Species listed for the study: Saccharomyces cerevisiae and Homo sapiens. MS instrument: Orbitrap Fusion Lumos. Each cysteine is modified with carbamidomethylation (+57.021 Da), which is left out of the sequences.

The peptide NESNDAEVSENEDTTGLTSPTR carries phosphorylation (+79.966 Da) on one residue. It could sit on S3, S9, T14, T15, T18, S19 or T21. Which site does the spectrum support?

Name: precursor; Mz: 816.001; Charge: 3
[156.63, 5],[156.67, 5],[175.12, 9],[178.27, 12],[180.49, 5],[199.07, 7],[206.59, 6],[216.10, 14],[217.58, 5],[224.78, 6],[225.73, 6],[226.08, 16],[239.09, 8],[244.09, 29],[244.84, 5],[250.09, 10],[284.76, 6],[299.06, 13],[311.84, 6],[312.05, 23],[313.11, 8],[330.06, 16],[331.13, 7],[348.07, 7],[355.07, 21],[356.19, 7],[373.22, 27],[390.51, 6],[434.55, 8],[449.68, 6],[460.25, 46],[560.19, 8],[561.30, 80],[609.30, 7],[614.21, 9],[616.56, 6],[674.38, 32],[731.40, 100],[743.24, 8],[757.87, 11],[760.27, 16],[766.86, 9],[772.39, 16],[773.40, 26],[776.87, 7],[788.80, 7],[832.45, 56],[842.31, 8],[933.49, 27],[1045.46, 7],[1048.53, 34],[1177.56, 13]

The site is S9, that is, NESNDAEVS(ph)ENEDTTGLTSPTR. Localization to S9 is in line with y9 at 933.49, y10 at 1048.53 and y11 at 1177.56; localization to T14 is not. With the modification on S9 there is a fit to b3 at 331.13, b5 at 560.19 and b7 at 760.27; with it on S3 there is not. Ion evidence (y8 at 832.45, y9 at 933.49 and y10 at 1048.53) fits S9, not T15.

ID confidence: 99%
What each peak is: 175.12 y1, 373.22 y3, 460.25 y4, 561.30 y5, 674.38 y6, 731.40 y7, 832.45 y8, 933.49 y9, 1048.53 y10, 1177.56 y11, 244.09 b2, 331.13 b3, 560.19 b5, 760.27 b7, 356.19 y3-NH3, 226.08 b2-H2O, 313.11 b3-H2O, 614.21 b6-NH3, 743.24 b7-NH3, 842.31 b8-NH3, 216.10 a2